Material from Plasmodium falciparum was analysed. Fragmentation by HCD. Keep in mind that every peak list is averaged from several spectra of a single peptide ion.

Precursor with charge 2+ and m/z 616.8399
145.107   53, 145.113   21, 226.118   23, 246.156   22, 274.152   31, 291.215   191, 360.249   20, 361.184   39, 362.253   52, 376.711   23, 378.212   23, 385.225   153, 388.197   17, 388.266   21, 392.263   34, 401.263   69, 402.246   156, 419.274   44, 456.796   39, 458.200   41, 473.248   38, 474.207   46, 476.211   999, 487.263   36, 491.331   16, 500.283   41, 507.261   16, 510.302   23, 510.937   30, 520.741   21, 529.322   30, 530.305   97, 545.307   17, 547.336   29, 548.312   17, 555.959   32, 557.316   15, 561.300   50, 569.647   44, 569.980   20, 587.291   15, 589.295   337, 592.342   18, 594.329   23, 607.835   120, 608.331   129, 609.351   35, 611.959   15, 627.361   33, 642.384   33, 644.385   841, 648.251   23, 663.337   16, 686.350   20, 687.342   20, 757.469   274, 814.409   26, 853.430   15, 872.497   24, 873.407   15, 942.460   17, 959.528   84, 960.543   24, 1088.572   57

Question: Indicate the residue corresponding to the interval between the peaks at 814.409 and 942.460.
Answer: It works out to 128.051, which fits glutamine (Q) (residue mass 128.059).

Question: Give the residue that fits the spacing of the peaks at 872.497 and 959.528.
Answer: The step is 87.031; serine (S) has residue mass 87.032 and matches it.

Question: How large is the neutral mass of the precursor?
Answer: Take the m/z, subtract 1.00728, multiply what remains by 2, and you get 1231.665 Da.

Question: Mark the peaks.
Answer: 291.215 = y1, 419.274 = y2, 547.336 = y3, 644.385 = y4, 757.469 = y5, 872.497 = y6, 959.528 = y7, 274.152 = b1, 361.184 = b2, 476.211 = b3, 589.295 = b4, 686.350 = b5, 814.409 = b6, 942.460 = b7, 401.263 = y2-H2O, 402.246 = y2-NH3, 529.322 = y3-H2O, 530.305 = y3-NH3, 627.361 = y4-NH3, 458.200 = b3-H2O, 246.156 = a1, 561.300 = a4, 607.835 = p-H2O 2+, 608.331 = p-NH3 2+, 226.118 = internal PQ, 145.107 = tag ion, 960.543 = y7 isotope

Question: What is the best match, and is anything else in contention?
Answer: {"(itraq4)-ESDLPQQK(itraq4)": "99%"}